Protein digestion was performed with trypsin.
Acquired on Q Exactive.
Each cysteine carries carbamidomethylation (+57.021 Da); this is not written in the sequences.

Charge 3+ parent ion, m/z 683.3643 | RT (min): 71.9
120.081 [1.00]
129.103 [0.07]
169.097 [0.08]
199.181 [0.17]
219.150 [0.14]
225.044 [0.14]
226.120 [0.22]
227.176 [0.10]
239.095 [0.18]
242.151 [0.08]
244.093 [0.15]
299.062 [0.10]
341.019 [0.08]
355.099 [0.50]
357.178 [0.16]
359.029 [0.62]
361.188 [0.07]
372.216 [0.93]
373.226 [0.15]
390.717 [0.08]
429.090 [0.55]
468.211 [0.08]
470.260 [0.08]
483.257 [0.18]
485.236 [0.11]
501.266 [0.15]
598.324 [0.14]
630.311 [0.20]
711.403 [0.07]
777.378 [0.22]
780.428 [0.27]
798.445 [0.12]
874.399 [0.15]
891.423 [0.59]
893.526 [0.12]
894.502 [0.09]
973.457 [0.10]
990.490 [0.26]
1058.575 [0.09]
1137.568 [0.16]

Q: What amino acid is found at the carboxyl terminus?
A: K = lysine.

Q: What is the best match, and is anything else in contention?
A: {"ILQDQLSIFVNFEEPQK": "confident"}

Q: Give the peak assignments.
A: 120.08 -> F immonium | 129.10 -> y1-H2O | 199.18 -> a2 | 226.12 -> internal PQ | 227.18 -> b2 | 242.15 -> internal LQ | 244.09 -> internal QD | 357.18 -> internal LQD | 361.19 -> internal FVN | 470.26 -> b4 | 483.26 -> y4-H2O | 485.24 -> internal LQDQ | 501.27 -> y4 | 598.32 -> b5 | 630.31 -> y5 | 711.40 -> b6 | 777.38 -> y6 | 780.43 -> b7-H2O | 798.45 -> b7 | 874.40 -> y7-NH3 | 891.42 -> y7 | 894.50 -> b8-NH3 | 973.46 -> y8-NH3 | 990.49 -> y8 | 1058.58 -> b9 | 1137.57 -> y9